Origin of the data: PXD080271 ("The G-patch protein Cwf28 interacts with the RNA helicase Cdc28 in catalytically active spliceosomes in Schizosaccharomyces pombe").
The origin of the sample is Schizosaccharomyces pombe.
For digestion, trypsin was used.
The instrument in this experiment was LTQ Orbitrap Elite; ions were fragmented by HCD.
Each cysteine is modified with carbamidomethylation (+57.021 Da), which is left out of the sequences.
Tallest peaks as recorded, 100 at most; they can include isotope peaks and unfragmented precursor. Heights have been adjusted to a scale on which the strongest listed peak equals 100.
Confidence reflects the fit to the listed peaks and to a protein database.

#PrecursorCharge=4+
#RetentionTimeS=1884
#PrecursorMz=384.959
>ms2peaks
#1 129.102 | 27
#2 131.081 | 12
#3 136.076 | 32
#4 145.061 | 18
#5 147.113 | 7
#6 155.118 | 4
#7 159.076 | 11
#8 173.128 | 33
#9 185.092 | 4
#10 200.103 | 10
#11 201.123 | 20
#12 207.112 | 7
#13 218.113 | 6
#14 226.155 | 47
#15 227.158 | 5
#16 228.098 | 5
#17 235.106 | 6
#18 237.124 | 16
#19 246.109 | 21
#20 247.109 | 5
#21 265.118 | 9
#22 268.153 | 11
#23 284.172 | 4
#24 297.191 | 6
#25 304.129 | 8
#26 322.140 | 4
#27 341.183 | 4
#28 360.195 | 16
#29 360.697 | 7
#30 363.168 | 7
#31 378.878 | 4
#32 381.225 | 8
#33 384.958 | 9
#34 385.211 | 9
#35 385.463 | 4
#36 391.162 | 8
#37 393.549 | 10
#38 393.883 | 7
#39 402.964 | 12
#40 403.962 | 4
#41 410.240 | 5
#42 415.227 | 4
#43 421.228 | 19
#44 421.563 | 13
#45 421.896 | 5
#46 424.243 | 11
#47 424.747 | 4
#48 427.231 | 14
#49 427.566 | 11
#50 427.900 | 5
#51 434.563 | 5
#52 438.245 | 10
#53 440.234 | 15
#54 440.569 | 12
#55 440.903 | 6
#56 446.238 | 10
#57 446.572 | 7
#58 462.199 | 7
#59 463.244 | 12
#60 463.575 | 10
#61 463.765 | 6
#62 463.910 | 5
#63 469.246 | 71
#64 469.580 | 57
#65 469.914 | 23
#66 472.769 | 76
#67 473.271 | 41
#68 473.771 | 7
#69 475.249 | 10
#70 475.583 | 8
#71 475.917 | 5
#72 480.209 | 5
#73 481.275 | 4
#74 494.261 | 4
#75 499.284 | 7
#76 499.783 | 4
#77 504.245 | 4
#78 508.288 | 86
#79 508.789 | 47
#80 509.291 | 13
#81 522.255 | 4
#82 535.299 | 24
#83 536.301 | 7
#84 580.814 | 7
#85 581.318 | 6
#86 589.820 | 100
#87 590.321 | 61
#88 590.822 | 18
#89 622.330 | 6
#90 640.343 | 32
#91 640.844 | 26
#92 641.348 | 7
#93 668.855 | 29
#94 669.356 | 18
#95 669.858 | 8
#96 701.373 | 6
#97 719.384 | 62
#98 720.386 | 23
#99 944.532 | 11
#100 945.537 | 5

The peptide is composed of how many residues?
15 residues long.

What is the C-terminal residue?
Lysine, written K.

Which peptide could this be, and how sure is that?
LSGTYAPKPSPGPHK
How sure: high

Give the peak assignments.
589.820 -> y11^2+; 508.288 -> y10^2+; 472.769 -> y9^2+; 719.384 -> y7; 590.321 -> y11^2+ iso1; 508.789 -> y10^2+ iso1; 226.155 -> internal PK; 473.271 -> y9^2+ iso1; 173.128 -> a2; 136.076 -> immonium Y; 640.343 -> y12^2+; 668.855 -> y13^2+; 129.102 -> y1-H2O; 640.844 -> y12^2+ iso1; 535.299 -> y5; 720.386 -> y7 iso1; 246.109 -> internal SGT; 201.123 -> b2; 145.061 -> internal SG; 590.822 -> y11^2+ iso2; 669.356 -> y13^2+ iso1; 237.124 -> internal TY-CO; 360.195 -> y7^2+; 427.231 -> y12^3+; 509.291 -> y10^2+ iso2; 131.081 -> internal GT-CO; 424.243 -> y8^2+; 159.076 -> internal GT; 427.566 -> y12^3+ iso1; 944.532 -> y9; 268.153 -> y5^2+; 446.238 -> y13^3+; 438.245 -> y4; 393.549 -> y11^3+; 475.249 -> y14^3+; 265.118 -> internal TY; 385.211 -> p^4+ iso1; 384.958 -> p^4+; 304.129 -> internal GTY-H2O; 475.583 -> y14^3+ iso1; 669.858 -> y13^2+ iso2; 381.225 -> y3; 446.572 -> y13^3+ iso1; 393.883 -> y11^3+ iso1; 473.771 -> y9^2+ iso2; 499.284 -> y10-H2O^2+; 641.348 -> y12^2+ iso2; 360.697 -> y7^2+ iso1; 147.113 -> y1; 536.301 -> y5 iso1; 207.112 -> internal YA-CO; 580.814 -> y11-H2O^2+; 622.330 -> y6; 297.191 -> internal APK; 581.318 -> y11-H2O^2+ iso1; 701.373 -> y7-H2O; 235.106 -> internal YA; 463.765 -> y9-H2O^2+; 945.537 -> y9 iso1; 475.917 -> y14^3+ iso2; 227.158 -> internal PK iso1; 228.098 -> internal SGT-H2O; 247.109 -> internal TY-H2O; 410.240 -> internal PKPS; 427.900 -> y12^3+ iso2; 185.092 -> internal PS; 522.255 -> b5; 499.783 -> y10-H2O^2+ iso1; 322.140 -> internal GTY; 504.245 -> b5-H2O; 424.747 -> y8^2+ iso1; 341.183 -> b4-H2O; 494.261 -> a5; 284.172 -> y2; 385.463 -> p^4+ iso2

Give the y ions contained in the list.
y1, y2, y3, y4, y5, y6, y7, y8, y9, y10, y11, y12, y13 and y14.

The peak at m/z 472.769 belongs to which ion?
At m/z 472.769 the ion is y9^2+, which denotes the last 9 residues (PKPSPGPHK), charge 2+.

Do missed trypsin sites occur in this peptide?
There are none.

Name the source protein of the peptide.
Small ribosomal subunit protein eS4B (rps402, Q9USW5), residues 23 to 37 (not unique: other genes encoding it, 2).